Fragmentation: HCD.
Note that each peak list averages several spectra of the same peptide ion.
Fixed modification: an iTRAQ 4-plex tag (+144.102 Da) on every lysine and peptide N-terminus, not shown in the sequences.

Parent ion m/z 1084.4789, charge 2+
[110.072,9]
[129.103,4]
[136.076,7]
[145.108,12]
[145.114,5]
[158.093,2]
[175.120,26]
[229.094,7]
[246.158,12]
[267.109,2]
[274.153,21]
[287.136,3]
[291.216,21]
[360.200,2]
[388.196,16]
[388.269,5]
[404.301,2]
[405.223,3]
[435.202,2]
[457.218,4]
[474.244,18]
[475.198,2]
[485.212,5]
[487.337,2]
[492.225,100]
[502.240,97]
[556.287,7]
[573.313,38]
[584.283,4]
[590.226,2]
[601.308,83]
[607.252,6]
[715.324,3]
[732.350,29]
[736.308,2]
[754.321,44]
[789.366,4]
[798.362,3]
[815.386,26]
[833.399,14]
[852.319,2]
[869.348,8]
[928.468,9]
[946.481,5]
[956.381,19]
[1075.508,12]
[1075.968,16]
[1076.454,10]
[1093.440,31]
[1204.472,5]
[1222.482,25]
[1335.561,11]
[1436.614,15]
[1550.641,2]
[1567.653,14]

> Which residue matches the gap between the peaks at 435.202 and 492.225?
A difference of 57.023 is observed; it matches glycine (G), residue mass 57.021.

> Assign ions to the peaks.
110.072 -> imm. H | 145.108 -> intact tag | 158.093 -> y1-NH3 | 175.120 -> y1 | 229.094 -> int. NN | 246.158 -> a1 | 267.109 -> int. EH | 274.153 -> b1 | 287.136 -> y2-NH3 | 360.200 -> a2 | 388.196 -> b2 | 435.202 -> y3 | 474.244 -> a3 | 475.198 -> y4-NH3 | 485.212 -> b3-NH3 | 492.225 -> y4 | 502.240 -> b3 | 573.313 -> a4 | 584.283 -> b4-NH3 | 590.226 -> y5-NH3 | 601.308 -> b4 | 607.252 -> y5 | 715.324 -> b5-NH3 | 732.350 -> b5 | 736.308 -> y6-H2O | 754.321 -> y6 | 815.386 -> b6-H2O | 833.399 -> b6 | 852.319 -> y7-NH3 | 869.348 -> y7 | 928.468 -> b7-H2O | 946.481 -> b7 | 956.381 -> y8 | 1075.968 -> prec-NH3++ | 1076.454 -> prec-NH3++ M+1 | 1093.440 -> y9 | 1204.472 -> y10-H2O | 1222.482 -> y10 | 1335.561 -> y11 | 1436.614 -> y12 | 1550.641 -> y13-NH3 | 1567.653 -> y13

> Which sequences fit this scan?
ENNVMTIEHSDFDGMER
Probability: 99%

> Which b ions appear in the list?
b1, b2, b3, b4, b5, b6 and b7.

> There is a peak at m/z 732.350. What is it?
That's b5 at m/z 732.350, in other words the first 5 residues (ENNVM), charge 1+.

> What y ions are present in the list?
y1, y3, y4, y5, y6, y7, y8, y9, y10, y11, y12 and y13.